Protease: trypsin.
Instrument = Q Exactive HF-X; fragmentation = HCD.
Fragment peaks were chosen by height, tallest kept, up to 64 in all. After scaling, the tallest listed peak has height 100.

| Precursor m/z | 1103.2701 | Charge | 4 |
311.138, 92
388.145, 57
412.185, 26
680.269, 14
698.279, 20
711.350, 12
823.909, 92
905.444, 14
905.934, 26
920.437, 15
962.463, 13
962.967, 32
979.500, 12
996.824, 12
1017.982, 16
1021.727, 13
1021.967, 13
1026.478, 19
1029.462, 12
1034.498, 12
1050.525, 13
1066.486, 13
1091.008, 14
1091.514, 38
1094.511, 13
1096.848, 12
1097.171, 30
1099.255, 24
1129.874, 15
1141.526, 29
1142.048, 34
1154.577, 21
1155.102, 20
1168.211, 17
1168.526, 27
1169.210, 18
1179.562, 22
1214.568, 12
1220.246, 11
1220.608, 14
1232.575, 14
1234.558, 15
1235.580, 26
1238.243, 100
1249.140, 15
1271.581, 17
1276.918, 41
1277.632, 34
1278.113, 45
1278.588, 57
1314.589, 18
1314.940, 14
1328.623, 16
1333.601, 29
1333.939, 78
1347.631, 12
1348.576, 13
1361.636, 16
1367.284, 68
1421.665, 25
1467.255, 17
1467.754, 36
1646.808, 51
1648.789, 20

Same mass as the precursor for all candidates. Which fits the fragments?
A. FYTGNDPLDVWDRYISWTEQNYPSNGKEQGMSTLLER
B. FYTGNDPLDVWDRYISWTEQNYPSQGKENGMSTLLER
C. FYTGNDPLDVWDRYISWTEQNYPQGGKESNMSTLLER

It's C: FYTGNDPLDVWDRYISWTEQNYPQGGKESNMSTLLER.

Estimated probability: 0.99
Marked peaks:
* 311.14 = b2
* 388.15 = internal TGND
* 412.19 = b3
* 680.27 = b6-H2O
* 698.28 = b6
* 711.35 = y13^2
* 823.91 = y15^2
* 905.44 = y16^2
* 962.46 = y17^2
* 1017.98 = y18-NH3^2
* 1026.48 = y18^2
* 1050.53 = y9
* 1066.49 = y36^4
* 1091.01 = y19^2
* 1096.85 = y27^3
* 1129.87 = y28^3
* 1141.53 = y20^2
* 1168.21 = y29^3
* 1179.56 = y10
* 1234.56 = y21^2
* 1238.24 = y31^3
* 1278.11 = y22^2
* 1333.60 = y34^3
* 1333.94 = y34^3 M+1
* 1347.63 = y12-NH3
* 1367.28 = y35^3
* 1421.67 = y36^3
* 1646.81 = y15